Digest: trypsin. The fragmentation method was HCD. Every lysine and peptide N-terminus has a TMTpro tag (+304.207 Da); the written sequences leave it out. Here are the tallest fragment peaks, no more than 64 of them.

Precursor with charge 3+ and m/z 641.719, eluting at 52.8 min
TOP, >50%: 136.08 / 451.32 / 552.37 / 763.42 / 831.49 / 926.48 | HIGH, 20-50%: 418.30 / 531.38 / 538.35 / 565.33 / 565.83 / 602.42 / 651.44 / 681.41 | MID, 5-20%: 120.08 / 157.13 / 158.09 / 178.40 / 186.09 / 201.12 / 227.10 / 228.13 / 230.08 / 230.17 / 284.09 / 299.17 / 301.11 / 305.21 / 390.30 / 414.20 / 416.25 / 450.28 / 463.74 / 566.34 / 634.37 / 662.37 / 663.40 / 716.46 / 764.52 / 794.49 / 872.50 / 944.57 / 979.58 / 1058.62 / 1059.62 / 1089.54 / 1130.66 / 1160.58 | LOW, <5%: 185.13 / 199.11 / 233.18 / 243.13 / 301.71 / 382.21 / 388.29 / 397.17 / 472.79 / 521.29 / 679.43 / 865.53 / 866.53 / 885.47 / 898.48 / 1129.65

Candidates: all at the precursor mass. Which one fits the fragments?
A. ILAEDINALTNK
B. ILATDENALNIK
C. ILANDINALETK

The answer is ILANDINALETK, option C.

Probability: 0.99
Interpreted peaks: 451.32 is y1 +K; 552.37 is y2 +T; 681.41 is y3 +E; 794.49 is y4 +L; 865.53 is y5 +A; 979.58 is y6 +N; 418.30 is b1 +I; 531.38 is b2 +L; 602.42 is b3 +A; 716.46 is b4 +N; 831.49 is b5 +D; 944.57 is b6 +I; 1058.62 is b7 +N; 1129.65 is b8 +A; 663.40 is y3-H2O; 390.30 is a1; 157.13 is int. LA-CO; 158.09 is int. AN-CO; 185.13 is int. LA; 186.09 is int. AN; 228.13 is int. IN; 230.08 is int. ND; 243.13 is int. LE; 299.17 is int. LAN; 301.11 is int. AND; 414.20 is int. LAND; 305.21 is tag ion; 866.53 is y5 13C